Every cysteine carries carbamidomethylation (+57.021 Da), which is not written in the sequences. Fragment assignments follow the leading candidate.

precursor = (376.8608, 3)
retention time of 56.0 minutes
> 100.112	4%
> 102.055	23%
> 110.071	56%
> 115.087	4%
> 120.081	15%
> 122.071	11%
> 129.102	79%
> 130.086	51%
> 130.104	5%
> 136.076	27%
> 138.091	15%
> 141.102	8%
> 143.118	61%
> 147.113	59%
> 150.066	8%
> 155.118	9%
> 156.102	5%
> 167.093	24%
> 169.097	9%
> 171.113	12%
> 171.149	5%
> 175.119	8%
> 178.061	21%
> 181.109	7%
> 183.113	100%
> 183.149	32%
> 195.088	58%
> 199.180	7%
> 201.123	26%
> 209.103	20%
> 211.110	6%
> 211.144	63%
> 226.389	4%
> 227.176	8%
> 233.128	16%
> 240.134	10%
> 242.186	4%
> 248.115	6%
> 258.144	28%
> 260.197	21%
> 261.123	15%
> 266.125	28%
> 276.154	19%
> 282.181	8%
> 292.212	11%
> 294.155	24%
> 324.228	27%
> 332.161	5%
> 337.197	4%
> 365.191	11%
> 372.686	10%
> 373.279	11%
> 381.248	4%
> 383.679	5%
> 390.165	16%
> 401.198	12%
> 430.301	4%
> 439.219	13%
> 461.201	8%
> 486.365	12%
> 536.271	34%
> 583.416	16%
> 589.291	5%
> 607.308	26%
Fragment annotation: 147.11: y1 +K, 276.15: y2 +E, 439.22: y3 +Y, 536.27: y4 +P, 607.31: y5 +A, 372.69: y6^2+ +H, 401.20: y7^2+ +G, 129.10: y1-18, 130.09: y1-17, 258.14: y2-18, 589.29: y5-18, 211.11: b2-18, 102.06: a1, 201.12: a2, 266.13: int. GHA, 294.16: int. VGH, 332.16: int. APY, 365.19: int. VGHA, 390.17: int. PYE, 461.20: int. APYE, 110.07: Imm-H, 136.08: Imm-Y, 130.10: y1-18 isotope
ID: EVVGHAPYEK
ID confidence: 99%
Elemental formula: C51H77N13O16
Theoretical neutral mass: 1127.5611 Da
Mass error: -0.5 ppm
Intensity explained: 45%
Cleavages seen: 7 of 9
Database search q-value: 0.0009
Protein match: Large ribosomal subunit protein eL36 (RpL36, P49630)
Protein positions: 56-65
Organism: Drosophila melanogaster
Measured neutral mass: 1127.561 Da
Order taken from the database: E1-V3

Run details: In terms of species, the sample is from Drosophila melanogaster. Sample conditions: extract: affinity pull-down. Cleavage enzyme: trypsin. Fragmentation: HCD; instrument: Q Exactive.